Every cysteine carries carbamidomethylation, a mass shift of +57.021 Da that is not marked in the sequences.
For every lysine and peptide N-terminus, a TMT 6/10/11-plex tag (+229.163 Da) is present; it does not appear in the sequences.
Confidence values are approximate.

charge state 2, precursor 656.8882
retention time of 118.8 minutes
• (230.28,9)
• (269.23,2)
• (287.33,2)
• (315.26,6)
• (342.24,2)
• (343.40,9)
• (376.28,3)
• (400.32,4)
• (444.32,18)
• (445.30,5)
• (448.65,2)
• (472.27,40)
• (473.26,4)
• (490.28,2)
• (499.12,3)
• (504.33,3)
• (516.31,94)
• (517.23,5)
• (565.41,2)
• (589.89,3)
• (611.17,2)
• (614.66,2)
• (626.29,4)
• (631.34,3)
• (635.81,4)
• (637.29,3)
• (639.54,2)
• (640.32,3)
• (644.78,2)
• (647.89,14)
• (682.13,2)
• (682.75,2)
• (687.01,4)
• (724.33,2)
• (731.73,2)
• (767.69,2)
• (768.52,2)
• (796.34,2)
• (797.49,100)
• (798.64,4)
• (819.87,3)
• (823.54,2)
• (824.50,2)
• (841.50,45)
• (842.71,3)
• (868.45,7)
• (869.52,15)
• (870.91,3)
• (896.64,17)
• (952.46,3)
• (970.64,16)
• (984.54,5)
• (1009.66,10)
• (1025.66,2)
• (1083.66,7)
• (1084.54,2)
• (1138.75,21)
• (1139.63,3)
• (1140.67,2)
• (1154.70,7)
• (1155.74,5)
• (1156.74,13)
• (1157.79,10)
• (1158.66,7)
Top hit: LEPLDVLER (near certain)
Formula: C56[13C]4H102N13[15N]O18
Calculated monoisotopic mass: 1311.7601 Da
Error: +1.3 ppm
Intensity explained: 71%
Bonds covered: 7 of 8
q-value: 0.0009
From protein: DNA polymerase delta small subunit (PAPYR_3995, A0ABQ8UT57)
Location: 350-358
Protein's organism: Paratrimastix pyriformis
Precursor neutral mass: 1311.762 Da
Stretches of unproven order: P3-L4
Peak assignments:
• (230.28,9) <?>
• (269.23,2) <?>
• (287.33,2) <?>
• (315.26,6) <a1>
• (342.24,2) <?>
• (343.40,9) <b1>
• (376.28,3) <?>
• (400.32,4) <y3-NH3>
• (444.32,18) <a2>
• (445.30,5) <?>
• (448.65,2) <?>
• (472.27,40) <b2>
• (473.26,4) <b2 13C>
• (490.28,2) <?>
• (499.12,3) <?>
• (504.33,3) <?>
• (516.31,94) <y4>
• (517.23,5) <y4 13C>
• (565.41,2) <?>
• (589.89,3) <?>
• (611.17,2) <?>
• (614.66,2) <?>
• (626.29,4) <?>
• (631.34,3) <y5>
• (635.81,4) <?>
• (637.29,3) <?>
• (639.54,2) <?>
• (640.32,3) <?>
• (644.78,2) <?>
• (647.89,14) <parent-H2O(2+)>
• (682.13,2) <?>
• (682.75,2) <?>
• (687.01,4) <?>
• (724.33,2) <?>
• (731.73,2) <?>
• (767.69,2) <?>
• (768.52,2) <?>
• (796.34,2) <?>
• (797.49,100) <b5>
• (798.64,4) <b5 13C>
• (819.87,3) <?>
• (823.54,2) <y7-H2O>
• (824.50,2) <?>
• (841.50,45) <y7>
• (842.71,3) <?>
• (868.45,7) <?>
• (869.52,15) <?>
• (870.91,3) <?>
• (896.64,17) <b6>
• (952.46,3) <y8-H2O>
• (970.64,16) <y8>
• (984.54,5) <?>
• (1009.66,10) <b7>
• (1025.66,2) <?>
• (1083.66,7) <?>
• (1084.54,2) <?>
• (1138.75,21) <b8>
• (1139.63,3) <b8 13C>
• (1140.67,2) <?>
• (1154.70,7) <?>
• (1155.74,5) <?>
• (1156.74,13) <?>
• (1157.79,10) <?>
• (1158.66,7) <?>

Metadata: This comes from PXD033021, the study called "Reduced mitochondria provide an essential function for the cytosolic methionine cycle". Organism(s): Paratrimastix pyriformis. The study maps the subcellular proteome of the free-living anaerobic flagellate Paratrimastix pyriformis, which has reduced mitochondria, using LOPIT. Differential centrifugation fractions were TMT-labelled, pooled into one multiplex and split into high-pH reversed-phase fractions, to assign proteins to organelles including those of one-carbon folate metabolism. Sample details: material: cells; tmt channels: differential centrifugation subcellular fractions (LOPIT). Protease for the digest: trypsin. Measured on Orbitrap Fusion (CID). MS2 resolution: low (0.5 m/z tolerance).